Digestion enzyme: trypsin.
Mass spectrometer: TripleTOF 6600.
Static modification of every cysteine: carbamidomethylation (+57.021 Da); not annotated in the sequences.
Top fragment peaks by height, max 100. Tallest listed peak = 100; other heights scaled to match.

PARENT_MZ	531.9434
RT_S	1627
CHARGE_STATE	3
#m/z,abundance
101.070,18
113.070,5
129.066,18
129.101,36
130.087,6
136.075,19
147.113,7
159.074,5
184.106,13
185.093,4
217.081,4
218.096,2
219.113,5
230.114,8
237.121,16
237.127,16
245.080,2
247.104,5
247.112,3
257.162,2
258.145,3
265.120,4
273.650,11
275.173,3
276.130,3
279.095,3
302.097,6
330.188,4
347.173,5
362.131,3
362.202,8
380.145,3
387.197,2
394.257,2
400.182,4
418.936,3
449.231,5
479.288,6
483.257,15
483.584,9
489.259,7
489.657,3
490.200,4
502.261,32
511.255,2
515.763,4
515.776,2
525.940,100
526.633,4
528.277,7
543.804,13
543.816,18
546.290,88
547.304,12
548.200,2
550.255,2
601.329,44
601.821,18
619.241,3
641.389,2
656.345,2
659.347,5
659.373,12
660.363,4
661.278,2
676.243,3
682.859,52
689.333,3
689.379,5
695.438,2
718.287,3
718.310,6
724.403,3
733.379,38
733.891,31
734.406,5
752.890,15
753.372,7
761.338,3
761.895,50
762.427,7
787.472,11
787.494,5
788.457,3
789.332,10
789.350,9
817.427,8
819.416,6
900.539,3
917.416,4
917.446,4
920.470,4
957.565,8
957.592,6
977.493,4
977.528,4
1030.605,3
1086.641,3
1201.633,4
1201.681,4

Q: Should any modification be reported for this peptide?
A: No modifications to list.

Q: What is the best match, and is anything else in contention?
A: AGTYDEGLKIPSSQK
How sure: 0.99

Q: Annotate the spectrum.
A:
a2	101.07
b2	129.07
y1-H2O	129.10
y1-NH3	130.09
imm(Y)	136.08
y1	147.11
internal GT	159.07
internal PS	185.09
internal DE-CO	217.08
b3	230.11
internal TY-CO	237.12
internal DE	245.08
internal TY-H2O	247.11
y2-H2O	257.16
y2-NH3	258.15
internal TY	265.12
y5^2+	273.65
y2	275.17
internal YD	279.10
internal DEG	302.10
y6^2+	330.19
internal TYD-H2O	362.13
y3	362.20
internal TYD	380.15
internal PSSQ	400.18
y4	449.23
y9^2+	479.29
y13^3+	489.26
b5-H2O	490.20
b10-H2O^2+	515.76
parent-H2O^3+	525.94
y5-H2O	528.28
y10^2+	543.82
y5	546.29
y11^2+	601.33
y11^2+ 13C	601.82
b6-H2O	619.24
y6	659.37
b7-H2O	676.24
y12^2+	682.86
y13^2+	733.38
y13^2+ 13C	733.89
y13^2+ 13C2	734.41
y14-H2O^2+	752.89
y14-NH3^2+	753.37
y14^2+	761.90
y7	787.47
b8-H2O	789.35
y8	900.54
b9-H2O	917.45
y9	957.57
y10	1086.64
y11	1201.63